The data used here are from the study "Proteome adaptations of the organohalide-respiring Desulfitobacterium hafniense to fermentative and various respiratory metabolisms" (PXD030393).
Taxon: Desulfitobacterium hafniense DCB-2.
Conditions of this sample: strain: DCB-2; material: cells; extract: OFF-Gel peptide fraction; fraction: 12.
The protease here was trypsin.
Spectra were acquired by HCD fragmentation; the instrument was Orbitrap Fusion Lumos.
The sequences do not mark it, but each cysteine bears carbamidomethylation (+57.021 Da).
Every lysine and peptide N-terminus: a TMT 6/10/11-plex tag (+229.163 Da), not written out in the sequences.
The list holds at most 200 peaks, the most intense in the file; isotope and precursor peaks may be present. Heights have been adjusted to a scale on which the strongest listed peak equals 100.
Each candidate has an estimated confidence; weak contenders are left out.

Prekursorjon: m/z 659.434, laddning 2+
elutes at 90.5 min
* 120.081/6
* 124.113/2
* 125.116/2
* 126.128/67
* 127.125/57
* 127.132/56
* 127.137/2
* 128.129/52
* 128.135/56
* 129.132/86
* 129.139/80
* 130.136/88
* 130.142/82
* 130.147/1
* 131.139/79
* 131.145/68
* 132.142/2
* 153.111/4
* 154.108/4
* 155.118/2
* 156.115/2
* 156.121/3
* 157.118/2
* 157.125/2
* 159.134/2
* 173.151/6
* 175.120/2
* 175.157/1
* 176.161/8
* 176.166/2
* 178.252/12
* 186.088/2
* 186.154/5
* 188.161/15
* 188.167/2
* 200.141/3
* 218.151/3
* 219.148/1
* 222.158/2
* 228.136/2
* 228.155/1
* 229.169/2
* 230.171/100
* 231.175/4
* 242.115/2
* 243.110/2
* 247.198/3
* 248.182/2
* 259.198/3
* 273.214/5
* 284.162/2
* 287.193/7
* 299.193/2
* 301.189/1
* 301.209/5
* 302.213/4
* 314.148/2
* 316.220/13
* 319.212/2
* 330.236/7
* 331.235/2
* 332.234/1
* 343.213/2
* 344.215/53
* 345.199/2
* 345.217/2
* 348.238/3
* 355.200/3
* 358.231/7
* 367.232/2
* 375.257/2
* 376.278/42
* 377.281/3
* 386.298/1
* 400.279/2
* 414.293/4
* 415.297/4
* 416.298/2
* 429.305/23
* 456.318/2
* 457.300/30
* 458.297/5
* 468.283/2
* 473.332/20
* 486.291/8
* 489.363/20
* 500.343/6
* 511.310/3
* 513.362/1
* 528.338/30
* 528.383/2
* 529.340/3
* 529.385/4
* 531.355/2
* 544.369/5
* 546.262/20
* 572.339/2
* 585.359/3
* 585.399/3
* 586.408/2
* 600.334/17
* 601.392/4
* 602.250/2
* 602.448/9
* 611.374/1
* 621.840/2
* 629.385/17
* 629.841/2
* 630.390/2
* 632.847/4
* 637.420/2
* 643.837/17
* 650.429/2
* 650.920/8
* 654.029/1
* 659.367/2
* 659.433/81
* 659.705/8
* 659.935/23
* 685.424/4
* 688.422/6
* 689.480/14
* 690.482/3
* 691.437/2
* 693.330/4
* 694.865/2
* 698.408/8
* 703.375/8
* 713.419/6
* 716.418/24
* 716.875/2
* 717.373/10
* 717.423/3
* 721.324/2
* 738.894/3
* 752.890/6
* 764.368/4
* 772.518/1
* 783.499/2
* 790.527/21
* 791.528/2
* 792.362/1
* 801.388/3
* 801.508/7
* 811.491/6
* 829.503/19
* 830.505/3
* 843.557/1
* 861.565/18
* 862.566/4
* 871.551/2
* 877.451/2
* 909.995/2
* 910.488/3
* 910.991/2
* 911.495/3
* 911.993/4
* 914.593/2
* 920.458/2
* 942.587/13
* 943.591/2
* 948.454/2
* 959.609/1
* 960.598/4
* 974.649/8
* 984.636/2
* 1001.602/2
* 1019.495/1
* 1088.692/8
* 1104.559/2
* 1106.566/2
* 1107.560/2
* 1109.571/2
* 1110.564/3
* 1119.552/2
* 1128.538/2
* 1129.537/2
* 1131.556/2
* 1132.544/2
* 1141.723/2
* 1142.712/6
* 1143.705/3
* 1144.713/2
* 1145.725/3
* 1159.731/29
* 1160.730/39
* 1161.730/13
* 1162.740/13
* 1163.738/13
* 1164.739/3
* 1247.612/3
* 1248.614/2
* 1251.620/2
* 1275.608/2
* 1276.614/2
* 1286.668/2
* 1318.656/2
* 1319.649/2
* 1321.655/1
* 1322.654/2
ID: NLATSLLK
Confidence in the match: 0.99
Molecular formula: C54[13C]8H110N12[15N]2O16
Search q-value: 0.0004
Protein match: Large ribosomal subunit protein bL17 (rplQ, B8G1Z5)
Residues: 19-26
Taxon: Desulfitobacterium hafniense
Measured neutral mass: 1316.853 Da
Residues the ladder does not order: none
Fragment ions:
126.128 reporter ion
127.125 reporter ion
127.132 reporter ion
127.137 reporter ion
128.129 reporter ion
128.135 reporter ion
129.132 reporter ion
129.139 reporter ion
130.136 reporter ion
130.142 reporter ion
130.147 reporter ion
131.139 reporter ion
131.145 reporter ion
132.142 reporter ion M+1
230.171 intact tag
231.175 intact tag M+1
316.220 a1
344.215 b1
345.217 b1 M+1
376.278 y1
377.281 y1 M+1
429.305 a2
457.300 b2
489.363 y2
500.343 a3
511.310 b3-NH3
528.338 b3
529.340 b3 M+1
601.392 a4
602.448 y3
611.374 b4-H2O
629.385 b4
630.390 b4 M+1
650.429 prec-H2O++
650.920 prec-NH3++
659.433 prec++
659.935 prec++ M+1
688.422 a5
689.480 y4
690.482 y4 M+1
698.408 b5-H2O
716.418 b5
717.423 b5 M+1
772.518 y5-H2O
790.527 y5
791.528 y5 M+1
801.508 a6
811.491 b6-H2O
829.503 b6
830.505 b6 M+1
843.557 y6-H2O
861.565 y6
862.566 y6 M+1
914.593 a7
942.587 b7
943.591 b7 M+1
974.649 y7